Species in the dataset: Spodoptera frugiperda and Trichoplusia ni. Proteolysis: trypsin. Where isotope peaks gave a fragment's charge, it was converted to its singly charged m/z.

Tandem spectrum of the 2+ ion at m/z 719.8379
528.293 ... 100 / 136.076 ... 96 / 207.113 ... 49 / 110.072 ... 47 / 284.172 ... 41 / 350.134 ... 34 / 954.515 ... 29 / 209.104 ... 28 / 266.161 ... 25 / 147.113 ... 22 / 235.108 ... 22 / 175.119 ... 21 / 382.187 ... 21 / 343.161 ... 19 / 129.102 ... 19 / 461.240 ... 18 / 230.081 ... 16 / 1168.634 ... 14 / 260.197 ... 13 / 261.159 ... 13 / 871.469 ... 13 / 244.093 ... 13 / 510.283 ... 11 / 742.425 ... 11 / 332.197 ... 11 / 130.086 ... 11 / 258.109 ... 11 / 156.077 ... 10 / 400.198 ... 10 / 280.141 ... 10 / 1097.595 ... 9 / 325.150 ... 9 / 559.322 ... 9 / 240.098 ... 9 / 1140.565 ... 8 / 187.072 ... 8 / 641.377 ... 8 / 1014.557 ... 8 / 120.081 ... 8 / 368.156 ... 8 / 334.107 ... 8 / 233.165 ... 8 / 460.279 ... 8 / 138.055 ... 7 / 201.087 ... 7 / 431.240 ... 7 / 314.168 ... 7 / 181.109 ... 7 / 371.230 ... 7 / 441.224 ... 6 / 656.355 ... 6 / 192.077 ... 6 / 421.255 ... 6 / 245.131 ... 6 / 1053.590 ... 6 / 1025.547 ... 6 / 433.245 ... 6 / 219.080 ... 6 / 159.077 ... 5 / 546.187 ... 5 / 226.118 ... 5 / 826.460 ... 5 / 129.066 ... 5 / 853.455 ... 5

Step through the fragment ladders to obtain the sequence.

The 2+ precursor at m/z 719.8379 corresponds to a neutral mass of 1437.661 Da.

y ladder, starting at 19.018 for water plus a proton, read from the C-terminus:
y1 147.113: +128.095 = K
y2 284.172: +137.059 = H
y3 431.240: +147.068 = F
y4 528.293: +97.053 = P
y5 641.377: +113.084 = L/I
y6 742.425: +101.048 = T
y7 871.469: +129.044 = E
Taking the last y ion from MH+ leaves 567.20 = residues left unassigned

With a proton (1.007) as the starting point, the b ladder from the N-terminus reads:
b2 235.108: +234.101 = possibly A + Y, or F + S, or H + P (order not shown)
b3 350.134: +115.026 = D

The complement of y 871.469 lies 218.07 from b 350.134: possibly A + M(+15.99), or M + S (order not shown)

These steps get as far as (234.101 Da)D(218.07 Da)ETLPFHK, leaving the gaps open. I and L are not distinguished.

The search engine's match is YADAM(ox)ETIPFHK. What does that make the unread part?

234.101 = YA (calculated 234.100)
218.07 = AM(ox) (calculated 218.073)
The peptide's calculated mass is 1437.660 Da.

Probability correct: 99%
Matched peaks:
110.07 → Imm-H
120.08 → Imm-F
129.10 → y1-H2O
130.09 → y1-NH3
136.08 → Imm-Y
147.11 → y1
159.08 → int. AD-CO
187.07 → int. AD
207.11 → a2
219.08 → int. AM(ox)
235.11 → b2
258.11 → int. ADA
266.16 → y2-H2O
284.17 → y2
334.11 → int. DAM(ox)
350.13 → b3
382.19 → int. PFH
431.24 → y3
510.28 → y4-H2O
528.29 → y4
641.38 → y5
742.43 → y6
853.46 → y7-H2O
871.47 → y7
1025.55 → y9-CH4SO
1140.57 → y10-CH4SO